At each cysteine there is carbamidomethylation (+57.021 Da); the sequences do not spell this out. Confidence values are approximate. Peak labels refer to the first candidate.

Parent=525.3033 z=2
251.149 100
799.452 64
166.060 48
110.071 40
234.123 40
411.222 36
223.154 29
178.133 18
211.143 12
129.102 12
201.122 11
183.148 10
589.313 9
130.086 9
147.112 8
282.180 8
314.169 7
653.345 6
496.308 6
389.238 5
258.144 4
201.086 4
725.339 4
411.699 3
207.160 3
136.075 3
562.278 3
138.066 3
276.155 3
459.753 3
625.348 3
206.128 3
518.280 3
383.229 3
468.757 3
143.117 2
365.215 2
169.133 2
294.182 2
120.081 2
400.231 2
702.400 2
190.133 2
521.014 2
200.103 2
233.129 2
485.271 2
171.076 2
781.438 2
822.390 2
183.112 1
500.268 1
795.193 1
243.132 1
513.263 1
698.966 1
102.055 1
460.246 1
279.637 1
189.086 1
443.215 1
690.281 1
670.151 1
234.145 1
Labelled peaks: 102.055: Imm-E, 110.071: Imm-H, 129.102: y1-H2O, 130.086: y1-NH3, 147.112: y1, 183.148: internal PL-CO, 201.086: internal AE, 211.143: internal PL, 223.154: a2, 243.132: internal EL, 251.149: b2, 258.144: y2-H2O, 276.155: y2, 282.180: internal PLA, 314.169: internal LAE, 389.238: y3, 400.231: y7++, 411.222: internal PLAE, 443.215: internal AELE, 459.753: y8-H2O++, 460.246: y8-NH3++, 468.757: y8++, 500.268: y4-H2O, 518.280: y4, 589.313: y5, 653.345: internal PLAELE, 702.400: y6, 781.438: y7-H2O, 799.452: y7
Call: LHPLAELEK
Match confidence: 99%
PTMs: none
Chemical formula: C48H80N12O14
Error: +0.3 ppm
Matched intensity: 68%
Backbone bonds with an ion: 8 of 8
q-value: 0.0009
From protein: Protein transporter (DASC09_045680, A0AAV5QSX2)
Location: 49-57
Observed mass: 1048.592 Da

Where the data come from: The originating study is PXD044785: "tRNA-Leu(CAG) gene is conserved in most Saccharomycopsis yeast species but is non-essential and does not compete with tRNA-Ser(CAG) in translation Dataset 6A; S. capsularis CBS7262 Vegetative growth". Sample origin: Saccharomycopsis capsularis. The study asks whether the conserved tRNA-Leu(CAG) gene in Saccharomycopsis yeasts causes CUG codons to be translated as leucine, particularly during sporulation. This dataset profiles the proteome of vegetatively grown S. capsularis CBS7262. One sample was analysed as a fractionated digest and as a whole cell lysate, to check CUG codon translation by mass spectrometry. The sample: strain: CBS7262; material: cells; time: vegetative growth, 3 days; medium: YPD agar. The digest was prepared with trypsin. Run on Q Exactive. Where isotope peaks gave a fragment's charge, it was converted to its singly charged m/z.